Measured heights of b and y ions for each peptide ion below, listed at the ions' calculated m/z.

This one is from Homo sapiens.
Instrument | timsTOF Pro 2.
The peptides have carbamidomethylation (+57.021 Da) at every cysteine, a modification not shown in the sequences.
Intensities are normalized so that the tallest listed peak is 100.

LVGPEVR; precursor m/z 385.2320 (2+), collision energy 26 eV
213.16 21 b_2
274.19 61 y_2
403.23 24 y_3
500.28 29 y_4
557.30 100 y_5
656.37 13 y_6

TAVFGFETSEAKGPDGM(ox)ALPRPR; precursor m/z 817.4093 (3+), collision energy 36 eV
272.16 12 b_3
419.23 39 b_4
457.26 100 y_8++
476.25 32 b_5
525.33 57 y_4
591.81 47 y_11++
655.85 53 y_12++
691.37 42 y_13++
752.36 27 b_7
799.41 65 y_15++
849.93 87 y_16++
913.50 11 y_8
914.45 42 y_17++
987.99 63 y_18++
1016.50 47 y_19++
1090.03 58 b_21++
1090.03 65 y_20++
1139.57 38 y_21++
1175.09 68 y_22++

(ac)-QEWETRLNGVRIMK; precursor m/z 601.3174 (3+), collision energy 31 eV
409.24 100 y_7++
465.78 39 y_8++
493.24 19 b_7++
578.77 50 b_9++
816.44 41 y_13++
817.47 34 y_7
872.39 11 b_6
930.56 17 y_8
985.47 20 b_7

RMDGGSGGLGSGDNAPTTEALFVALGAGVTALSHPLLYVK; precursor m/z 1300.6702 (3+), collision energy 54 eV
409.24 100 y_3
718.29 66 b_8
1140.68 17 y_10
1147.48 59 b_13
1252.10 72 b_27++
1280.61 21 b_28++
1397.82 19 y_13
1525.87 17 y_15
1584.77 22 b_34++

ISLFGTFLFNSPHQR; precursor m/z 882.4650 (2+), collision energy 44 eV
303.18 50 y_2
314.21 97 b_3
440.24 19 y_3
537.29 95 y_4
619.34 17 b_6
624.32 38 y_5
738.36 100 y_6
885.43 60 y_7
998.52 17 y_8
1145.59 81 y_9
1246.63 78 y_10
1303.65 43 y_11
1450.72 62 y_12
1563.81 19 y_13

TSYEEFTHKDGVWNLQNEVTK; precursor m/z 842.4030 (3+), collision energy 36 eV
248.16 59 y_2
347.23 71 y_3
416.23 33 y_7++
476.27 13 y_4
481.19 31 b_4
562.26 43 b_9++
566.29 31 y_9++
590.31 41 y_5
610.24 60 b_5
619.77 65 b_10++
697.81 54 b_12++
718.37 47 y_6
790.85 12 b_13++
831.46 61 y_7
847.88 25 b_14++
945.50 52 y_8
958.49 99 y_16++
995.41 80 b_8
1023.01 30 y_17++
1087.53 55 y_18++
1089.99 100 b_18++
1131.58 31 y_9
1139.52 63 b_19++
1169.06 33 y_19++
1190.05 66 b_20++
1238.53 49 b_10
1287.67 47 y_11
1295.55 27 b_11
1394.62 12 b_12
1402.70 43 y_12

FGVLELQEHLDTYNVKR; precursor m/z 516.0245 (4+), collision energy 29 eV
402.28 33 y_3
417.25 35 b_4
504.78 42 y_8++
516.33 71 y_4
637.83 84 y_10++
679.39 100 y_5
701.86 35 y_11++
758.40 64 y_12++
780.44 33 y_6
822.92 42 y_13++
879.46 58 y_14++
895.46 36 y_7
1008.55 80 y_8
1274.65 30 y_10
1515.79 46 y_12

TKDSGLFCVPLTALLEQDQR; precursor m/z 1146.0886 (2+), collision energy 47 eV
303.18 99 y_2
489.23 39 b_5
546.26 65 y_4
602.31 49 b_6
675.31 99 y_5
749.38 28 b_7
901.47 69 y_7
909.41 18 b_8
1008.48 100 b_9
1186.64 62 y_10
1283.70 64 y_11
1382.76 36 y_12
1390.70 35 b_13

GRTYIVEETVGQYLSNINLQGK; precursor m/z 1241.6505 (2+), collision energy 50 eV
332.19 86 y_3
559.32 56 y_5
591.32 30 b_5
873.48 100 y_8
1149.63 95 y_10

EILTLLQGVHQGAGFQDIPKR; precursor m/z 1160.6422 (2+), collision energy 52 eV
400.27 63 y_3
513.35 65 y_4
570.35 37 b_5
683.43 48 b_6
1104.64 83 b_10
1216.64 33 y_11
1232.70 100 b_11
1353.70 17 y_12
1509.79 22 y_14
1564.85 17 b_15
1637.85 97 y_15